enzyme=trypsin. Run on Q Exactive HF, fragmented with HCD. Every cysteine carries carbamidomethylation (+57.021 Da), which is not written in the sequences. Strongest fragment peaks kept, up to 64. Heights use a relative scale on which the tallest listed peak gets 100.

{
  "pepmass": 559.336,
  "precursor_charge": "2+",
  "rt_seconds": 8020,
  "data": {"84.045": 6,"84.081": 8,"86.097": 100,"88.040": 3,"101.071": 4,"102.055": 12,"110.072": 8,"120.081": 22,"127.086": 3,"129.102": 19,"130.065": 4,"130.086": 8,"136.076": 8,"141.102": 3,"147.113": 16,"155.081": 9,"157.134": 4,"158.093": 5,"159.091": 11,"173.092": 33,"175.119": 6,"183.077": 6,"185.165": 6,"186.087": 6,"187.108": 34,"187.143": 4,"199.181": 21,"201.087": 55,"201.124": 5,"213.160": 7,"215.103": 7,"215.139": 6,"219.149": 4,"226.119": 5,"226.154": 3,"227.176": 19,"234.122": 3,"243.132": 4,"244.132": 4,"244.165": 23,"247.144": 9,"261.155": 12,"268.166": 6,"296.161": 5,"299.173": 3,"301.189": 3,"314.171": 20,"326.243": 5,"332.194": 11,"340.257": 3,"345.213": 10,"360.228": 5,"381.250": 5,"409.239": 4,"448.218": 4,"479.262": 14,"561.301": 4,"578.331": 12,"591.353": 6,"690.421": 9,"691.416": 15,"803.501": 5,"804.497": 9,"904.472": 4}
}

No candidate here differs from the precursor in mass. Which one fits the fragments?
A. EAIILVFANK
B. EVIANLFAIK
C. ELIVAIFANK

Choice A (EAIILVFANK).

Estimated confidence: 99%
Interpreted peaks:
y1: 147.113
y2: 261.155
y3: 332.194
y4: 479.262
y5: 578.331
y6: 691.416
y7: 804.497
b2: 201.087
b3: 314.171
y1-18: 129.102
y1-17: 130.086
y2-17: 244.132
y5-17: 561.301
b2-18: 183.077
b3-18: 296.161
a1: 102.055
a2: 173.092
internal AN-28: 158.093
internal LV-28: 185.165
internal AN: 186.087
internal II-28: 199.181
internal LV: 213.160
internal VF-28: 219.149
internal II: 227.176
internal VF: 247.144
internal ILV: 326.243
internal IIL: 340.257
internal LVF: 360.228
immonium E-18: 84.045
immonium K-17: 84.081
immonium L/I: 86.097
immonium F: 120.081